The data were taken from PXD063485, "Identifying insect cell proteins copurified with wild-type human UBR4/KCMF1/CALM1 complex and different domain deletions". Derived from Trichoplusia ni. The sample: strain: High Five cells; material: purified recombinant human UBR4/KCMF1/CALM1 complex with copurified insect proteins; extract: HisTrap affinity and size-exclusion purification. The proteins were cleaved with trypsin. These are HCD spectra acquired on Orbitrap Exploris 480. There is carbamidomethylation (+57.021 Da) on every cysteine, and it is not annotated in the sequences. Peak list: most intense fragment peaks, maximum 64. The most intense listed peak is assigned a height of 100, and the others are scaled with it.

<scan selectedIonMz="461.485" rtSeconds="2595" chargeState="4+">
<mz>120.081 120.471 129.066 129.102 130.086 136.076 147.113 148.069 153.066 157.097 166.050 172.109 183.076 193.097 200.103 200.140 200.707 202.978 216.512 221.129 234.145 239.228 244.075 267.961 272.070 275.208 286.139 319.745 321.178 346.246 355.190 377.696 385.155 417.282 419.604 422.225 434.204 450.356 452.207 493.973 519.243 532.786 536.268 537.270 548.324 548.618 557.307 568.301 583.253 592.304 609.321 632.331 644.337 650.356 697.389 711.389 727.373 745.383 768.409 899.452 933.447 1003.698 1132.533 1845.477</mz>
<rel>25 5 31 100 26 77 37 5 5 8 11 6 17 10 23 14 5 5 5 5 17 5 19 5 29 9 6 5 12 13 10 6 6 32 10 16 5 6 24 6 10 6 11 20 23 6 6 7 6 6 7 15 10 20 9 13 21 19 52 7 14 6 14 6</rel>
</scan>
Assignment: AQALRDTSTMGYMAAKK - 99%
Modifications: none; Monoisotopic mass: 1841.9128 Da; Explained intensity: 49%; Backbone bonds with an ion: 10 of 16; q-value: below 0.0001
Fragment annotation: {"147.113": "y1", "275.208": "y2", "346.246": "y3", "417.282": "y4", "548.324": "y5", "711.389": "y6", "768.409": "y7", "899.452": "y8", "548.618": "y15+++", "200.103": "b2", "422.225": "b8++", "1132.533": "b11", "129.102": "y1-H2O", "130.086": "y1-NH3", "183.076": "b2-NH3", "172.109": "a2", "136.076": "Imm-Y"}